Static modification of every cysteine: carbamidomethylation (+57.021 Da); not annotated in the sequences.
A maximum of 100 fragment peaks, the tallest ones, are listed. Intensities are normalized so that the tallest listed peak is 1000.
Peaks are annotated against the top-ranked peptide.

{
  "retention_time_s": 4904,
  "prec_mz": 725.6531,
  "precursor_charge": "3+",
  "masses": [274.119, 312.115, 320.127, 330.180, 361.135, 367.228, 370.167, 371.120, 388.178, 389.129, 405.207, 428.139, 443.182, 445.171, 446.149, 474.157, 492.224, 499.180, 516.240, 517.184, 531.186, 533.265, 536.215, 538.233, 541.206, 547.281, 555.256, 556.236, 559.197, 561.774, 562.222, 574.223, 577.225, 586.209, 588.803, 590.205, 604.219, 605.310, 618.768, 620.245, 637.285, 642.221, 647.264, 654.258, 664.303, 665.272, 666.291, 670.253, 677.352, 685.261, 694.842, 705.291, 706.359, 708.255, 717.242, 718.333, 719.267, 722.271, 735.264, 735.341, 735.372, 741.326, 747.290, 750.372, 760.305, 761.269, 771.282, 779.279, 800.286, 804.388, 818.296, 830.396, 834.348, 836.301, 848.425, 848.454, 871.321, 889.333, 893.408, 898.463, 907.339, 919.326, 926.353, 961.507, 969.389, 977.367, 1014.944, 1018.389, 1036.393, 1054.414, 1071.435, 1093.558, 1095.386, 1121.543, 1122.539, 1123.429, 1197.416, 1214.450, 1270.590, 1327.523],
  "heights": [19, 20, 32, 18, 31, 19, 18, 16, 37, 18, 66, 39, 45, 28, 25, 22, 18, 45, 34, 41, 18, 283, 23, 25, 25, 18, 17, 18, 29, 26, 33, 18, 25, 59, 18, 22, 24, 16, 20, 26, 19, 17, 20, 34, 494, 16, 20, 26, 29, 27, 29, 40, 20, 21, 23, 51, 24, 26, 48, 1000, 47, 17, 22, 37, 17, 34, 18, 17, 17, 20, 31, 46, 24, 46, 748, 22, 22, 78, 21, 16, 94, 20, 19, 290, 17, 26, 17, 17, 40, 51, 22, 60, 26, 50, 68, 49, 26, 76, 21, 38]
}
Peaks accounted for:
- 405.207: y3
- 533.265: y4
- 664.303: y5
- 735.341: y6
- 848.425: y7
- 961.507: y8
- 1121.543: y9
- 446.149: b5
- 517.184: b6
- 604.219: b7
- 735.264: b8
- 836.301: b9
- 907.339: b10
- 1054.414: b11
- 1214.450: b12
- 1327.523: b13
- 388.178: y3-NH3
- 516.240: y4-NH3
- 1014.944: y18-H2O^2+
- 428.139: b5-H2O
- 499.180: b6-H2O
- 586.209: b7-H2O
- 717.242: b8-H2O
- 818.296: b9-H2O
- 889.333: b10-H2O
- 1036.393: b11-H2O
- 274.119: internal CL
- 320.127: internal SMT
- 361.135: internal SDAS
- 389.129: internal ADSD
- 492.224: internal AFCL
- 1122.539: y9 13C
Interpretation: GADSDASMTAFCLIAMQETR - high
Chemical formula: C88H143N25O33S3
Share of listed intensity explained: 70%
Bond coverage: 13 of 19
Source protein: Complement C3-like (LOC116042833, A0A8C9WYS2)

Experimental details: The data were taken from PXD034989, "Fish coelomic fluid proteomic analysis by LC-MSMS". Protease used: trypsin. Data were collected on timsTOF Pro.